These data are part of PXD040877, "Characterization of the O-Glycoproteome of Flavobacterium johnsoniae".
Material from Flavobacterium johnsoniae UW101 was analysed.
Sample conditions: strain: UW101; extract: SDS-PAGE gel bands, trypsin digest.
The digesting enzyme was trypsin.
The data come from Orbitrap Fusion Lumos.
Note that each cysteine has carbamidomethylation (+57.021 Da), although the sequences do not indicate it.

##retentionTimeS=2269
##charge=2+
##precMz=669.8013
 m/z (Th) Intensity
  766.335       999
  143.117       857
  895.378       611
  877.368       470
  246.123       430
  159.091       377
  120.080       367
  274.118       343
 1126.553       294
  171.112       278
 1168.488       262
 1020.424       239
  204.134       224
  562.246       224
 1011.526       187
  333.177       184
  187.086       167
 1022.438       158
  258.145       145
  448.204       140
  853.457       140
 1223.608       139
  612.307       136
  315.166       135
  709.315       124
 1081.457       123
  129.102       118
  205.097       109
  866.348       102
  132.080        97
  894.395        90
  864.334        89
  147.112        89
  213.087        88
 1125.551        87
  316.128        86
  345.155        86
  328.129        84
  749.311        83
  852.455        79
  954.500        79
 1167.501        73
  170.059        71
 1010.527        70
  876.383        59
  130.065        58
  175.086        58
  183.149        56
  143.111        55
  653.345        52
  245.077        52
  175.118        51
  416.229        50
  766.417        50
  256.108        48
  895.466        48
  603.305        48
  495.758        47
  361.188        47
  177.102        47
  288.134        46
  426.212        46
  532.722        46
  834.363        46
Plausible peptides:
1. GISWQ[+0.9840]GFNDEGK - very high, 98%
Molecular formula: C59H83N15O21
Theoretical neutral mass: 1337.5888 Da
Mass error: -0.6 ppm
Share of listed intensity explained: 68%
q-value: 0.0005
Protein match: Hypothetical lipoprotein (Fjoh_0405, A5FMX3)
Precursor neutral mass: 1337.588 Da
Residues the ladder does not order: G1-I2
Marked peaks:
ion	m/z
y7	766.335
a2	143.117
y8	895.378
y8-H2O	877.368
int. SW-CO	246.123
W immonium	159.091
F immonium	120.080
int. SW	274.118
b2	171.112
y10	1168.488
y2	204.134
y5	562.246
y3	333.177
b3	258.145
y4	448.204
y3-H2O	315.166
y6	709.315
y9	1081.457
y1-H2O	129.102
int. GF	205.097
y1	147.112
int. WQ[+0.9840]	316.128
y7-NH3	749.311
int. DE	245.077
int. SW-H2O	256.108
int. GF-CO	177.102
int. WQ[+0.9840]-CO	288.134
b4-H2O	426.212
y9-NH3++	532.722